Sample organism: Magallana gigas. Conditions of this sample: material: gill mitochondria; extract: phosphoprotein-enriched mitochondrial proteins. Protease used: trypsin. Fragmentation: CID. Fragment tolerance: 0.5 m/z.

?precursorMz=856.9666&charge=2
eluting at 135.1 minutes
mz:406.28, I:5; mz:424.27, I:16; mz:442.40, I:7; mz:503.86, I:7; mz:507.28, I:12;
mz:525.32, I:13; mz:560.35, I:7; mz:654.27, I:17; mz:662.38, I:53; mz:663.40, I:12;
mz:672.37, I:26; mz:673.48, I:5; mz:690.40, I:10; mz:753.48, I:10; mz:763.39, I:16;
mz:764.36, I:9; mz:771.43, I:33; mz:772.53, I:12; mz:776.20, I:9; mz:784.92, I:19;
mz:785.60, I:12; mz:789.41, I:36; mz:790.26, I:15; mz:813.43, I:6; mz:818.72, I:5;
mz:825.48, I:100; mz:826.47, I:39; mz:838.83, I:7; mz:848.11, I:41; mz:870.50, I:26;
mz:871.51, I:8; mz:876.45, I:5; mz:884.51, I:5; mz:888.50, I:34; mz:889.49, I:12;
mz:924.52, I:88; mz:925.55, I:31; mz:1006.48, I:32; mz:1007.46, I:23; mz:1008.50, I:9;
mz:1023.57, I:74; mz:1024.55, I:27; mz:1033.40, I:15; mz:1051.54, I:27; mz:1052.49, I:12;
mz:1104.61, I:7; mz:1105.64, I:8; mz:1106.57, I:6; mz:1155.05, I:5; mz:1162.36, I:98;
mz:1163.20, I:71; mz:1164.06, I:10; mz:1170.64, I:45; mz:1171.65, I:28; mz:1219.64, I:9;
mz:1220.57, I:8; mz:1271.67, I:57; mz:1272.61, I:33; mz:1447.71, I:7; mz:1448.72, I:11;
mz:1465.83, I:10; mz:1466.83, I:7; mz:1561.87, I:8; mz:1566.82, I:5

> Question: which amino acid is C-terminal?
Lysine, K.

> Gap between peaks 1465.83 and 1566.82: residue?
Gap: 100.99 | Match: threonine (T) | Residue mass: 101.05

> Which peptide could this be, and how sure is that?
SGPSLTFVVYPFAVTK
Certainty: confident
Close rivals: nothing close

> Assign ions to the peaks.
424.27 (b5-H2O); 442.40 (b5); 525.32 (b6-H2O); 662.38 (y6); 663.40 (y6 M+1); 672.37 (b7-H2O); 673.48 (b7-H2O M+1); 690.40 (b7); 771.43 (b8-H2O); 772.53 (b8-H2O M+1); 784.92 (y14 2+); 789.41 (b8); 790.26 (b8 M+1); 813.43 (y15 2+); 825.48 (y7); 826.47 (y7 M+1); 848.11 (parent-H2O 2+); 870.50 (b9-H2O); 871.51 (b9-H2O M+1); 888.50 (b9); 889.49 (b9 M+1); 924.52 (y8); 925.55 (y8 M+1); 1023.57 (y9); 1024.55 (y9 M+1); 1051.54 (b10); 1052.49 (b10 M+1); 1170.64 (y10); 1171.65 (y10 M+1); 1271.67 (y11); 1272.61 (y11 M+1); 1447.71 (b14-H2O); 1465.83 (b14); 1466.83 (b14 M+1); 1566.82 (b15)